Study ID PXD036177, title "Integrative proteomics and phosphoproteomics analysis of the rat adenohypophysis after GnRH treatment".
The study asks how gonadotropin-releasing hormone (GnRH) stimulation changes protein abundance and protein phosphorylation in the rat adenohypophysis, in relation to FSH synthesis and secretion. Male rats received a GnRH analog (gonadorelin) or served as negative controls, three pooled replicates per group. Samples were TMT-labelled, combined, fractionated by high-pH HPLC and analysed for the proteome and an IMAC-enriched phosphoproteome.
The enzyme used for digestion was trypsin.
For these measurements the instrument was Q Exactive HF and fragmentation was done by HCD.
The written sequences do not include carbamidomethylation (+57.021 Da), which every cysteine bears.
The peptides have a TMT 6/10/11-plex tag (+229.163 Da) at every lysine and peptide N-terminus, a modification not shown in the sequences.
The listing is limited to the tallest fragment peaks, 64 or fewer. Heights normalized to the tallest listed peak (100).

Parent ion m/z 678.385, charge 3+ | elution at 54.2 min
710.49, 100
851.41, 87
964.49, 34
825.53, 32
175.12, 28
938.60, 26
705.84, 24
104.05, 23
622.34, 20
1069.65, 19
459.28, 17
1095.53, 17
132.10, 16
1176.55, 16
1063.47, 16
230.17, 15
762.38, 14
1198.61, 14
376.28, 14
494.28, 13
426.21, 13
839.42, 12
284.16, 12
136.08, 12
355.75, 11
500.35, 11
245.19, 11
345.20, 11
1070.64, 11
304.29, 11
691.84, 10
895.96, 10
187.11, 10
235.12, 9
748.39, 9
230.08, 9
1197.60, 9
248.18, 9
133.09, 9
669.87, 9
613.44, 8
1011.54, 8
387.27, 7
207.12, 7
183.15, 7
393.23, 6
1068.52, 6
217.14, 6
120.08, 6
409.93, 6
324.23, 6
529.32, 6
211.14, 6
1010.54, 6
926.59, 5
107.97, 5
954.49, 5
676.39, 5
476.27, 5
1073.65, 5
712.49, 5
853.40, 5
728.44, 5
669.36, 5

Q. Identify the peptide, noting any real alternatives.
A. YTQNDLMIDPLIVLR (0.99)

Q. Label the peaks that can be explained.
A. 104.05 (immonium M); 136.08 (immonium Y); 175.12 (y1); 183.15 (PL-CO internal); 211.14 (PL internal); 230.08 (ND internal); 230.17 (cleaved tag); 324.23 (PLI internal); 355.75 (y6++); 387.27 (y3); 393.23 (b1); 476.27 (b2-H2O); 494.28 (b2); 500.35 (y4); 613.44 (y5); 622.34 (b3); 710.49 (y6); 825.53 (y7); 851.41 (b5); 938.60 (y8); 964.49 (b6); 1069.65 (y9); 1095.53 (b7)

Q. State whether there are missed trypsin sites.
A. No missed sites.